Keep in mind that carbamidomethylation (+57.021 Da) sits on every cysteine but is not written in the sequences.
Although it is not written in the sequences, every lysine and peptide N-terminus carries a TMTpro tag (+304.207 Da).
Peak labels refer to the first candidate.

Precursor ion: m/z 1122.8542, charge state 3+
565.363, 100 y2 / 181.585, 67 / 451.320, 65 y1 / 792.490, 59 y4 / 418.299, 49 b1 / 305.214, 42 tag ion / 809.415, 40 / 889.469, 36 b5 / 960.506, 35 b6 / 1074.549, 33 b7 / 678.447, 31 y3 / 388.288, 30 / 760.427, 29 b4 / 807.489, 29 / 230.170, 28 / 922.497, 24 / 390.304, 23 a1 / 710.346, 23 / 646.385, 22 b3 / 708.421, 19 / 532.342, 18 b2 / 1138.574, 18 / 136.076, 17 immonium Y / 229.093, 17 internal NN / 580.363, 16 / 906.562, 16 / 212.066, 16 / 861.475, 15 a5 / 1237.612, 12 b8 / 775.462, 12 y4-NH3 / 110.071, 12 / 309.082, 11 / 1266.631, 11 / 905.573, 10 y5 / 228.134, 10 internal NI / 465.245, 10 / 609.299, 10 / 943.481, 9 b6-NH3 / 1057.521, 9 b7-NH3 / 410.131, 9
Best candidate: INNNEANYNNS[Phospho]EEDNNNNININK (0.98)
Modified residues: phosphorylation on S11
Precursor error: +0.0 ppm
Explained intensity: 63%
Protein match: Uncharacterized protein (PF3D7_0726400, C0H4P4)
Neutral mass: 3365.541 Da
Residues the ladder does not order: N9-N18

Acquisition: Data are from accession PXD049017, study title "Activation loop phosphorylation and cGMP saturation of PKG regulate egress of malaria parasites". Sample organism: Plasmodium falciparum 3D7. Recorded for this sample: strain: 3D7; material: schizonts; treatment: compound 2 for 2 h then washout for 15 min; extract: phosphopeptides (SMOAC TiO2 and Fe-NTA), high pH reversed-phase fraction; tmt mix: PKG-GFP control, pkg T695A and pkg T695E lines (rapamycin treated), 3 biological x 2 technical replicates; fraction: 4. The proteins had been digested by trypsin. These are HCD spectra acquired on Orbitrap Eclipse.